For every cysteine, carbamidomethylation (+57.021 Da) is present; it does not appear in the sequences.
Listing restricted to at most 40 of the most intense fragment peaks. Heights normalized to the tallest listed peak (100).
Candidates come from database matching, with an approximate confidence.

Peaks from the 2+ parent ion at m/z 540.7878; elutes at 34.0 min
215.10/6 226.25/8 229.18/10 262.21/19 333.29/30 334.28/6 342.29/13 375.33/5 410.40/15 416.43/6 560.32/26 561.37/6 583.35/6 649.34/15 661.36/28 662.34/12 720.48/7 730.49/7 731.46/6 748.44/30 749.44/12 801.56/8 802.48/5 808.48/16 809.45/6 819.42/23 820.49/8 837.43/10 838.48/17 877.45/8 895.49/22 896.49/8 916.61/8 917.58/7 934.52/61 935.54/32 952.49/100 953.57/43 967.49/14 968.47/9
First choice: KGSFTGAVADK
ID confidence: near certain
Mods: none
Elemental formula: C47H77N13O16
Theoretical neutral mass: 1079.5611 Da
Order taken from the database: G6-A7
Annotated peaks:
215.10/6(?) 226.25/8(?) 229.18/10(?) 262.21/19(y2) 333.29/30(y3) 334.28/6(?) 342.29/13(?) 375.33/5(?) 410.40/15(b9^2) 416.43/6(?) 560.32/26(y6) 561.37/6(?) 583.35/6(?) 649.34/15(b7) 661.36/28(y7) 662.34/12(y7 isotope) 720.48/7(a8) 730.49/7(b8-H2O) 731.46/6(?) 748.44/30(b8) 749.44/12(b8 isotope) 801.56/8(b9-H2O) 802.48/5(?) 808.48/16(y8) 809.45/6(y8 isotope) 819.42/23(b9) 820.49/8(b9 isotope) 837.43/10(?) 838.48/17(?) 877.45/8(y9-H2O) 895.49/22(y9) 896.49/8(y9 isotope) 916.61/8(b10-H2O) 917.58/7(?) 934.52/61(b10) 935.54/32(b10 isotope) 952.49/100(y10) 953.57/43(y10 isotope) 967.49/14(?) 968.47/9(?)

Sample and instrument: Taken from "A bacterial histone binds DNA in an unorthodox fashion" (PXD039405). Conditions of this sample: organism: Bdellovibrio bacteriovorus; material: cells; extract: sucrose gradient top fraction (soluble cytosolic proteins); method: LTQ Orbitrap Velos, CID, 120 min stepped gradient. Protein cleavage by trypsin. Ions fragmented via CID. Fragment masses are of low resolution, good to about 0.5 m/z.